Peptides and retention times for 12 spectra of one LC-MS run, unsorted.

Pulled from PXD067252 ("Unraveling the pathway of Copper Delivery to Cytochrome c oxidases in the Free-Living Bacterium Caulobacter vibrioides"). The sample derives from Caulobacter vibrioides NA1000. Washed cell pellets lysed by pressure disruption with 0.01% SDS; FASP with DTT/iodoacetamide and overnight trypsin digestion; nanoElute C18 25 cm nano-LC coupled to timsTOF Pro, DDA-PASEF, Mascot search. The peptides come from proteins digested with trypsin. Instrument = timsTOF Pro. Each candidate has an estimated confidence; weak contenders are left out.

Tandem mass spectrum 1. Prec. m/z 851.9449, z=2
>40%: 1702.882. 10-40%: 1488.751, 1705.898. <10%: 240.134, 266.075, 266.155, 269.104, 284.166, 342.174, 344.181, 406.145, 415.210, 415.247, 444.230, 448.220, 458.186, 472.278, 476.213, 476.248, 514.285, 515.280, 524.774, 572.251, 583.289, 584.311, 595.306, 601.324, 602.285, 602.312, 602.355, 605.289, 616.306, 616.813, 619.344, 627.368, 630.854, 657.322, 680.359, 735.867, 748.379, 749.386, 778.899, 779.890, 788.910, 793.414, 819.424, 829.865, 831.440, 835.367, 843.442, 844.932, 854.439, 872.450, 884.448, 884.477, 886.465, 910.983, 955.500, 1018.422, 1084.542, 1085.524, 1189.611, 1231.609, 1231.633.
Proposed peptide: TIEKFEAGAEIVMHK (99%)
Peak assignments:
  284.17 y2
  344.18 b3
  415.21 y3
  472.28 b4
  476.25 int(KFEA)
  514.29 y4
  595.31 b11^2+
  601.32 b5-18
  602.31 b5-17
  616.31 y11^2+
  616.81 y11^2+ iso1
  619.34 b5
  627.37 y5
  680.36 y12^2+
  735.87 y13-18^2+
  748.38 b6
  778.90 b14^2+
  819.42 b7
  843.44 precursor-17^2+
  884.48 y8
  955.50 y9
  1084.54 y10
  1189.61 b11
  1231.61 y11
  1488.75 y13
  1702.88 precursor
Eluted at 32.1 min

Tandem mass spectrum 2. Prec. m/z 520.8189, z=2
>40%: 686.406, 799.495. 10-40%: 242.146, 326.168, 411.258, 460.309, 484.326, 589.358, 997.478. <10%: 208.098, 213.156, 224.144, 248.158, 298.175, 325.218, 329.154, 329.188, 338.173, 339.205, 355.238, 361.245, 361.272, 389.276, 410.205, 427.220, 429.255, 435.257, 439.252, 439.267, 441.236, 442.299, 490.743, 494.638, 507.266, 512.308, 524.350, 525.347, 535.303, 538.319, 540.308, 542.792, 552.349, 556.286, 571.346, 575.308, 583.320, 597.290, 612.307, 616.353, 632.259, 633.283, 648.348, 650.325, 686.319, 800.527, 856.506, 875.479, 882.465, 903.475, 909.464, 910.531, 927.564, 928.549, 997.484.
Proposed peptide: LAGLGAGARVR (90%)
Peak assignments:
  242.15 b3
  355.24 b4
  512.31 precursor-17^2+
  540.31 b7
  686.41 y7
  799.50 y8
  856.51 y9
  910.53 y10-17
  927.56 y10
Eluted at 42.8 min

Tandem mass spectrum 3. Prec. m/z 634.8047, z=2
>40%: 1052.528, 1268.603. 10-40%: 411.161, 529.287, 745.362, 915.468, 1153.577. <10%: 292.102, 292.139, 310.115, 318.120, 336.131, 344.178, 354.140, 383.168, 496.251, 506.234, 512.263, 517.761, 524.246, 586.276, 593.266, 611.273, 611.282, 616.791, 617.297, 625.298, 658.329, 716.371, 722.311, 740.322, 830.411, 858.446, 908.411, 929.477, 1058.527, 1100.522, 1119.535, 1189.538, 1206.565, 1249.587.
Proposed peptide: DTHGLSEPAWR (99%)
Peak assignments:
  336.13 b3-18
  354.14 b3
  383.17 a4
  411.16 b4
  496.25 a5
  506.23 b5-18
  512.26 y4-17
  517.76 y9-18^2+
  524.25 b5
  529.29 y4
  593.27 b6-18
  611.28 b6
  658.33 y5
  722.31 b7-18
  740.32 b7
  745.36 y6
  858.45 y7
  908.41 b9
  915.47 y8
  1052.53 y9
  1153.58 y10
  1268.60 precursor
Eluted at 26.5 min

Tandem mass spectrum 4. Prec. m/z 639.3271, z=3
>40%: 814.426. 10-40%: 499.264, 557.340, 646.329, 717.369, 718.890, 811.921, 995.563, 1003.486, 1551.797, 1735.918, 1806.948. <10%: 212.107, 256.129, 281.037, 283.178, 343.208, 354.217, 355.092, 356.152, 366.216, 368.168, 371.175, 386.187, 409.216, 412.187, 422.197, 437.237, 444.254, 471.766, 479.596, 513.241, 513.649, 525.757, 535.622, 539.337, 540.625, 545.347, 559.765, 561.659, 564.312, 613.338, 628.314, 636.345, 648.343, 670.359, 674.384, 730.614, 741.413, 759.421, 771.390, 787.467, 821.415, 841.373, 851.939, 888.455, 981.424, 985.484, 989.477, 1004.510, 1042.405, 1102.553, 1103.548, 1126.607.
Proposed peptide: FHTLFLEDVPC[Carbamidomethyl]LTPAR (99%)
Peak assignments:
  343.21 y3
  368.17 b3-18
  371.18 int(PC[Carbamidomethyl]L)
  386.19 b3
  444.25 y4
  499.26 b4
  539.34 y5-18
  557.34 y5
  628.31 b5-18
  646.33 b5
  717.37 y6
  741.41 b6-18
  759.42 b6
  814.43 y7
  888.46 b7
  985.48 b8-18
  1003.49 b8
  1102.55 b9
  1103.55 b9 iso1
Eluted at 42.4 min

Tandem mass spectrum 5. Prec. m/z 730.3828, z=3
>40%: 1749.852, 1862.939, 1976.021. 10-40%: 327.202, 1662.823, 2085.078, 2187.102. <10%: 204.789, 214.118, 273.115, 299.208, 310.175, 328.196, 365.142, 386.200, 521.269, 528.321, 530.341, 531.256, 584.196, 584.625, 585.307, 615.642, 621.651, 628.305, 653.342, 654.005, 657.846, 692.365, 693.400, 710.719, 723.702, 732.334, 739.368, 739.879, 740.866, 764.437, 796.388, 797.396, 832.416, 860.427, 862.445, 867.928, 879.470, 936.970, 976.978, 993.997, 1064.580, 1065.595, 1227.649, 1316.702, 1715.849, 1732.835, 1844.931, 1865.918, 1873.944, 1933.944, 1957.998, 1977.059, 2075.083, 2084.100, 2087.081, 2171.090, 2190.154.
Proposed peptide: NVLLSANYSYGKDAYKGVAR (99%)
Peak assignments:
  214.12 b2
  299.21 a3
  310.18 b3-17
  327.20 b3
  328.20 y3-17
  365.14 int(NYS)
  386.20 int(LSAN)
  530.34 y5
  621.65 y17^3+
  657.85 y12^2+
  692.37 y19^3+
  693.40 y6
  739.37 y13^2+
  764.44 y7
  796.39 y14^2+
  862.45 y8-17
  879.47 y8
  1064.58 y10
  1227.65 y11
  1662.82 y15
  1732.84 y16-17
  1749.85 y16
  1844.93 b17
  1862.94 y17
  1958.00 y18-18
  1976.02 y18
  2075.08 y19
Eluted at 31.4 min

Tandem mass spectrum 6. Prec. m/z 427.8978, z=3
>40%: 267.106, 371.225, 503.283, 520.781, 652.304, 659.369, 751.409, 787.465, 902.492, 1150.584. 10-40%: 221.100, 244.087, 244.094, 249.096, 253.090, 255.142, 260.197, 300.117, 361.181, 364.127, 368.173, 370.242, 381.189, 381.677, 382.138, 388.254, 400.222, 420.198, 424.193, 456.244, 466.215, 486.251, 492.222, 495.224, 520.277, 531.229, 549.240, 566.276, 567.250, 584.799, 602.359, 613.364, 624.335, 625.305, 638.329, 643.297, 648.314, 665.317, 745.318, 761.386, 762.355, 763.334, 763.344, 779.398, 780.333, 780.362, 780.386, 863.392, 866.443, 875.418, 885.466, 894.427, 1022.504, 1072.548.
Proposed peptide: LEHDKGVDQLK (99%)
Peak assignments:
  260.20 y2
  370.24 y3-18
  371.23 y3-17
  381.19 int(HDK)
  388.25 y3
  456.24 int(VDQL)
  486.25 y4-17
  495.22 b4
  503.28 y4
  520.28 y9^2+
  520.78 y9^2+ iso1
  584.80 y10^2+
  602.36 y5
  659.37 y6
  751.41 a7
  761.39 b7-18
  779.40 b7
  787.47 y7
  885.47 y8-17
  894.43 b8
  902.49 y8
  1150.58 y10-18
Eluted at 15.7 min

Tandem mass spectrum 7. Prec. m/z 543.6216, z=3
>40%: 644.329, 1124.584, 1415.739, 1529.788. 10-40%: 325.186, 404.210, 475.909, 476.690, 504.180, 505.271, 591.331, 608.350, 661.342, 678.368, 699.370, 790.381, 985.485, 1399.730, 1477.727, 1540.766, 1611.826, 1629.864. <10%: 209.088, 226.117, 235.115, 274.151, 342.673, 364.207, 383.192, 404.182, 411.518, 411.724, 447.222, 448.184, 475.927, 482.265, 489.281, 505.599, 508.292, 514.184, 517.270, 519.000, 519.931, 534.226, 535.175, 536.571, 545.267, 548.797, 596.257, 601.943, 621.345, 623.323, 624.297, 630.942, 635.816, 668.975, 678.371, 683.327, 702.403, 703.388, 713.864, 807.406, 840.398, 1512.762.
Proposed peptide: VNKYGFIESPYRR (99%)
Peak assignments:
  325.19 b3-17
  404.21 y6^2+
  411.72 b7^2+
  447.22 int(GFIE)
  505.27 b4
  545.27 b5-17
  591.33 y4
  635.82 y10-17^2+
  644.33 y10^2+
  661.34 y5-17
  678.37 y5
  699.37 y11-18^2+
  790.38 y6-17
  807.41 y6
  1124.58 y9
  1415.74 y11
  1512.76 y12-17
  1529.79 y12
Eluted at 27.1 min

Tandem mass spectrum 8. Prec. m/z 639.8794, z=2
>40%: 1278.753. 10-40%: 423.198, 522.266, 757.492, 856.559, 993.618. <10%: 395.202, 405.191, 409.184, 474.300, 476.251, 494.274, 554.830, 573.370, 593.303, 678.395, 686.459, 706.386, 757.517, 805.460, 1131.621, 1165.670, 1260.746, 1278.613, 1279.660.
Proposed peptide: LGDHVALVSVLR (99%)
Peak assignments:
  395.20 a4
  405.19 b4-18
  409.18 int(GDHV)
  423.20 b4
  474.30 y4
  494.27 a5
  522.27 b5
  554.83 y10^2+
  573.37 y5
  593.30 b6
  678.40 a7
  686.46 y6
  706.39 b7
  757.49 y7
  805.46 b8
  856.56 y8
  993.62 y9
  1165.67 y11
  1278.75 precursor
Eluted at 36.0 min

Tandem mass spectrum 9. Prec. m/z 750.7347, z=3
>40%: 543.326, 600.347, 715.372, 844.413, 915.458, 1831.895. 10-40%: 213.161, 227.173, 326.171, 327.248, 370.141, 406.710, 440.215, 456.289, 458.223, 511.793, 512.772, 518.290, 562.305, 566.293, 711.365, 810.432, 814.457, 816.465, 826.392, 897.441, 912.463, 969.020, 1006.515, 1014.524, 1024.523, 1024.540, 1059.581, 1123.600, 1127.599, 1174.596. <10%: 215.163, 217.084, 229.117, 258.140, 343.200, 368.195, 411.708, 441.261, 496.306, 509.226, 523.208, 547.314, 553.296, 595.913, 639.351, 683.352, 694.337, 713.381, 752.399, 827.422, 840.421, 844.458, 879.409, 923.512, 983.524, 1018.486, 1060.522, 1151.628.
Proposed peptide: ALEPLDNSAIVLVAEDGSPIAR (99%)
Peak assignments:
  213.16 int(IV)
  229.12 int(LD)
  326.17 int(PLD)
  440.22 int(PLDN)
  456.29 y4
  458.22 y9^2+
  543.33 y5
  600.35 y6
  715.37 y7
  826.39 y8-18
  840.42 b8
  844.41 y8
  897.44 y9-18
  915.46 y9
  969.02 y19^2+
  1006.52 b10-18
  1014.52 y10
  1024.52 b10
  1024.54 y20-18^2+
  1123.60 b11
  1127.60 y11
Eluted at 44.7 min

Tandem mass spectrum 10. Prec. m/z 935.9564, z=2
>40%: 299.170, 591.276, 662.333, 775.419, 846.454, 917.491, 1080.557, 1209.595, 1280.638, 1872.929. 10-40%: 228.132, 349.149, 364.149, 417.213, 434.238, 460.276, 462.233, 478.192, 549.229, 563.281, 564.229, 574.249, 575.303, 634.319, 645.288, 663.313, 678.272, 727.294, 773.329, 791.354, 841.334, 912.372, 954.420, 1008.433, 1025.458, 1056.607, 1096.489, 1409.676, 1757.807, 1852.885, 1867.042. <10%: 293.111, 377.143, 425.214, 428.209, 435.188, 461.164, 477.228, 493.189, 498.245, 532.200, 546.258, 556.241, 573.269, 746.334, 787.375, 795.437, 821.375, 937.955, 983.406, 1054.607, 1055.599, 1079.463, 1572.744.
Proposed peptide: INAYEAEYAALSDEALK (99%)
Peak assignments:
  228.13 b2
  293.11 int(YE)
  299.17 b3
  349.15 int(NAY)
  364.15 int(AYE)
  434.24 a4
  435.19 int(AYEA)
  460.28 y4
  462.23 b4
  478.19 int(NAYE)
  493.19 int(YEAE)
  563.28 a5
  573.27 b5-18
  574.25 b5-17
  575.30 y5
  591.28 b5
  645.29 b6-17
  662.33 y6
  775.42 y7
  791.35 b7
  846.45 y8
  917.49 y9
  954.42 b8
  1008.43 b9-17
  1025.46 b9
  1079.46 b10-17
  1080.56 y10
  1096.49 b10
  1280.64 y12
  1409.68 y13
  1572.74 y14
  1757.81 y16
Eluted at 39.2 min

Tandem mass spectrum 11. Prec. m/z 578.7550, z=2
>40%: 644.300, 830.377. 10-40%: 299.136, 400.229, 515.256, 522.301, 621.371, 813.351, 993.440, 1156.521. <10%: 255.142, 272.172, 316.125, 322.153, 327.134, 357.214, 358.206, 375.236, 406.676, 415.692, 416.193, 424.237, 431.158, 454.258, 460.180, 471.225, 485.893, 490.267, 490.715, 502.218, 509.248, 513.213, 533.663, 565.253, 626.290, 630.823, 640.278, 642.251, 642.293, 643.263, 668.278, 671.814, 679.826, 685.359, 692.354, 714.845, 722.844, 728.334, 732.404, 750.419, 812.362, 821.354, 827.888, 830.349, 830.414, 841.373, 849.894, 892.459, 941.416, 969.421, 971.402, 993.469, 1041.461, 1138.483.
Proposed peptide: YYWEDGAPR (99%)
Peak assignments:
  255.14 y2-17
  272.17 y2
  299.14 a2
  327.13 b2
  400.23 y4
  415.69 y7^2+
  431.16 int(WED)
  513.21 b3
  515.26 y5
  626.29 y6-18
  642.25 b4
  644.30 y6
  812.36 y7-18
  813.35 y7-17
  830.38 y7
  993.44 y8
Eluted at 28.1 min

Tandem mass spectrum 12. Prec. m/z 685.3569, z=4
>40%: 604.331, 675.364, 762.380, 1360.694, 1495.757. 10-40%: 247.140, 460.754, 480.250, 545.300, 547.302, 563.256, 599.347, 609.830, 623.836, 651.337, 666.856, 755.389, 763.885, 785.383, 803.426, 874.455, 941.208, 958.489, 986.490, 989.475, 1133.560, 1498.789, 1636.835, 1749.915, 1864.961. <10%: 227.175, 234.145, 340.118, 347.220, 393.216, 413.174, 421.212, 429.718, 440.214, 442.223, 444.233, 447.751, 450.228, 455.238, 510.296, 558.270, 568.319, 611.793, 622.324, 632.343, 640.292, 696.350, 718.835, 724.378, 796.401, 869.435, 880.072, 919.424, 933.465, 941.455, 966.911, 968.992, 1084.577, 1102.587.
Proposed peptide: GAPRPNNAHAFINYLLDAQAGAEISK (99%)
Peak assignments:
  227.18 int(LL)
  234.15 y2
  393.22 y8-18^2+
  547.30 y5
  558.27 b11-18^2+
  604.33 y6
  622.32 b17^3+
  623.84 b12^2+
  675.36 y7
  762.38 b14^2+
  803.43 y8
  874.46 y9
  986.49 b10
  989.48 y10
  1084.58 y11-18
  1102.59 y11
  1133.56 b11
  1360.69 b13
  1636.84 b15
  1749.92 b16
  1864.96 b17
Eluted at 45.1 min